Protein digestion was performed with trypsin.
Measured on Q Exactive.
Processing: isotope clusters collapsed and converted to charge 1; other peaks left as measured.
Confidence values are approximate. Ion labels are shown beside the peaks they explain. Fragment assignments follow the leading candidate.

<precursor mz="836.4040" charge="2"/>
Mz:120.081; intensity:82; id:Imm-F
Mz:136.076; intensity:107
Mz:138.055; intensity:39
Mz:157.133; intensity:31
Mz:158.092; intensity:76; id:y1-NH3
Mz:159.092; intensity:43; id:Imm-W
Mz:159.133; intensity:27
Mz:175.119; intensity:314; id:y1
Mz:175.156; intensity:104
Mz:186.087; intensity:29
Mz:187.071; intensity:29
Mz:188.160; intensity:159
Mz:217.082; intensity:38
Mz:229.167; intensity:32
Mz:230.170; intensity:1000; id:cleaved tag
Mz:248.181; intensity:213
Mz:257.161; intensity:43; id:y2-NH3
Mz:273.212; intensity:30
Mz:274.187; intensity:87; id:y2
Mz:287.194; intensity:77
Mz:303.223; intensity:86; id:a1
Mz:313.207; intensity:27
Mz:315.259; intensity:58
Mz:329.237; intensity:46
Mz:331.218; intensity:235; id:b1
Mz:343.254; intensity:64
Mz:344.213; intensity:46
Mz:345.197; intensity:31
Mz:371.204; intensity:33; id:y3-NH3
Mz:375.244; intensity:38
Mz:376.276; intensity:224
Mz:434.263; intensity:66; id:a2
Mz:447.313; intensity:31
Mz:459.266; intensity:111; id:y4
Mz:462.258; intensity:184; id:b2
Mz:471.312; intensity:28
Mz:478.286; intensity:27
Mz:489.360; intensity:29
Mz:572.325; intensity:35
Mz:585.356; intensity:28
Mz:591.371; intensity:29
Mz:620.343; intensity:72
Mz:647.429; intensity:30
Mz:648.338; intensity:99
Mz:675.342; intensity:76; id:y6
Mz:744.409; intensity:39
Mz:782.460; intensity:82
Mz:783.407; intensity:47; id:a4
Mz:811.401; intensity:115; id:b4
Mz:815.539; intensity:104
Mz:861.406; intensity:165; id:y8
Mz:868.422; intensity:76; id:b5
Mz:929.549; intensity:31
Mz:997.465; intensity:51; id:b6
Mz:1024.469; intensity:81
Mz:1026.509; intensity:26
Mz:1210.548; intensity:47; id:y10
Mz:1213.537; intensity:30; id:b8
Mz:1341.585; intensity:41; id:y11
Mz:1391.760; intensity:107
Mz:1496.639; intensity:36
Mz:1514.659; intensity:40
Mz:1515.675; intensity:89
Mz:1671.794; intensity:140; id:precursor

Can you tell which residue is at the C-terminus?
Arginine [R].

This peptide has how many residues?
The peptide is 12 residues long.

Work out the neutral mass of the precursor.
Subtract 1.00728 from the m/z and multiply the result by 2: 1670.793 Da.

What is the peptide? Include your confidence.
(tmt)-TMW(ox)FGESEANVR
Estimated confidence: secure

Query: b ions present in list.
b1, b2, b4, b5, b6 and b8.

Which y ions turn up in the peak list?
y1, y2, y4, y6, y8, y10 and y11.

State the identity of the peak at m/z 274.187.
m/z 274.187 is labelled y2, which refers to the last 2 residues (VR), charge 1+.